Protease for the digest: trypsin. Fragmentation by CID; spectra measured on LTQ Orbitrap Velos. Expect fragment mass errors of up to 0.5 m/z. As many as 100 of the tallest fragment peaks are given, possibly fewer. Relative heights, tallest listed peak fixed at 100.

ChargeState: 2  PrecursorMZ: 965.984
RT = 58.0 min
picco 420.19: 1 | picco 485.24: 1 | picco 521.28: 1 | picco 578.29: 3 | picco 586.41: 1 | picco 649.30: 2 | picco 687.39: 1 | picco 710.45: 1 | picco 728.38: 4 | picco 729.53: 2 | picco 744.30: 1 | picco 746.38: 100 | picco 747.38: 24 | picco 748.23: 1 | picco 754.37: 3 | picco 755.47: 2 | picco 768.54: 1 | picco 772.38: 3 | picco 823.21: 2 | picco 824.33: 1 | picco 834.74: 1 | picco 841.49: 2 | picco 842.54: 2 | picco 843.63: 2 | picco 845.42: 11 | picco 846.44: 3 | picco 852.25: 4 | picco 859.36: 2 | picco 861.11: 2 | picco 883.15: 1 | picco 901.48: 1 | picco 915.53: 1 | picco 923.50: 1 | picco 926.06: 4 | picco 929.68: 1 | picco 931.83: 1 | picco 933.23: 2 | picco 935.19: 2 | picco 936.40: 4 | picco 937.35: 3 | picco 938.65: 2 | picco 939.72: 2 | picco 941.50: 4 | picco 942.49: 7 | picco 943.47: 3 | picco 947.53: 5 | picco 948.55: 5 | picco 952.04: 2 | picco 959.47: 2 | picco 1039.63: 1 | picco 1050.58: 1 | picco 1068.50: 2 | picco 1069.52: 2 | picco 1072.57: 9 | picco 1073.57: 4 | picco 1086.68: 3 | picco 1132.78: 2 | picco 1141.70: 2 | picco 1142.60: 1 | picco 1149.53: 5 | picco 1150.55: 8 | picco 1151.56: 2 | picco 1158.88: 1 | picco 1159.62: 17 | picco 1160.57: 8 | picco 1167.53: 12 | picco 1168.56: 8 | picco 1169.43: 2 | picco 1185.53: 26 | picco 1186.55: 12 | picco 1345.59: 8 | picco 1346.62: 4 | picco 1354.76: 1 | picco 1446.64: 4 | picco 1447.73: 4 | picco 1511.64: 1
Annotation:
y8 746.38
b11 1185.53
y8 13C 747.38
y12 1159.62
b11-H2O 1167.53
b11 13C 1186.55
y9 845.42
y11 1072.57
y13 1345.59
y12 13C 1160.57
y10-NH3 942.49
y14 1446.64
y10-H2O 941.50
y8-H2O 728.38
y14 13C 1447.73
y13 13C 1346.62
y11 13C 1073.57
y9 13C 846.44
y6 578.29
b7 772.38
y10-NH3 13C 943.47
b7-H2O 754.37
y8-H2O 13C 729.53
b10-NH3 1069.52
Peptide matches:
1. LDAGQTWSINVPAGTTSGR (0.99)
Modified residues: none
Formula: C82H131N25O29
Calculated mass: 1929.9545 Da
Share of listed intensity explained: 71%
Measured neutral mass: 1929.953 Da